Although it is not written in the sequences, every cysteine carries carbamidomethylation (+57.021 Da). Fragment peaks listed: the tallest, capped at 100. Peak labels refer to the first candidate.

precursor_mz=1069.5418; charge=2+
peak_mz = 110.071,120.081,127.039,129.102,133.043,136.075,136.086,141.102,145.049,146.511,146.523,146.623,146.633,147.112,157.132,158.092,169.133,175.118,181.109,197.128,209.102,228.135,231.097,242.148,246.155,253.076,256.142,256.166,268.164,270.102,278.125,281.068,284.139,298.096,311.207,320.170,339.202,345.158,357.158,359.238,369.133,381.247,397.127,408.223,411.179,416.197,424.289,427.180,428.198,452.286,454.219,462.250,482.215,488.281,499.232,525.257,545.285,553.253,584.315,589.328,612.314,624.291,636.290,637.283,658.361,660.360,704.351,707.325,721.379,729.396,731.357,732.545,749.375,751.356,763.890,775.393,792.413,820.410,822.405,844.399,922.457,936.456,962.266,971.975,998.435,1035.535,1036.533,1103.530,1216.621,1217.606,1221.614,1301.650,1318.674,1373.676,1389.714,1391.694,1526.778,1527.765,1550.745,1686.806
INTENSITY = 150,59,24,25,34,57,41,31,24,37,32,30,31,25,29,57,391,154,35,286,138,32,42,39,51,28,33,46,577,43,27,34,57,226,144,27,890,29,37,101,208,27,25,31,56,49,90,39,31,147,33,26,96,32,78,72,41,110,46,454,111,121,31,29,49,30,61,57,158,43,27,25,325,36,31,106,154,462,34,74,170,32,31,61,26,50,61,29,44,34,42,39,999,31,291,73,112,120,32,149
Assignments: [(175.118, "y1 +R"), (246.155, "y2 +A"), (359.238, "y3 +I"), (488.281, "y4 +E"), (589.328, "y5 +T"), (704.351, "y6 +D"), (775.393, "y7 +A"), (922.457, "y8 +F"), (1035.535, "y9 +I"), (1221.614, "y10 +W"), (1318.674, "y11 +P"), (1389.714, "y12 +A"), (1526.778, "y13 +H"), (763.890, "y13^2+"), (1686.806, "y14 +C"), (197.128, "b2 +PV"), (268.164, "b3 +A"), (339.202, "b4 +A"), (452.286, "b5 +I"), (612.314, "b6 +C"), (749.375, "b7 +H"), (820.410, "b8 +A"), (1103.530, "b10 +PW"), (1216.621, "b11 +I"), (158.092, "y1-NH3"), (1301.650, "y11-NH3"), (731.357, "b7-H2O"), (169.133, "a2"), (311.207, "a4"), (424.289, "a5"), (721.379, "a7"), (792.413, "a8"), (181.109, "int HA-CO"), (209.102, "int HA"), (231.097, "int TE"), (242.148, "int VAA"), (256.142, "int PW-CO"), (256.166, "int AAI"), (270.102, "int CH-CO"), (284.139, "int PW"), (298.096, "int CH"), (345.158, "int AIC"), (369.133, "int CHA"), (411.179, "int ICH"), (416.197, "int AAIC"), (482.215, "int AICH"), (110.071, "imm(H)"), (120.081, "imm(F)"), (133.043, "imm(C(cam))"), (1036.533, "y9 isotope")]
Hits:
  PVAAICHAPWIFADTEIAR (very strong, 99%)
Modifications: only the fixed ones
Elemental formula: C98H148N26O26S
Bond coverage: 17 of 18
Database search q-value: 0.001
Observed mass: 2137.069 Da
Order not fixed by the main ion series: P1-V2

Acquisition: Enzyme used for proteolysis: trypsin. Mass spectrometer Q Exactive, fragmentation HCD.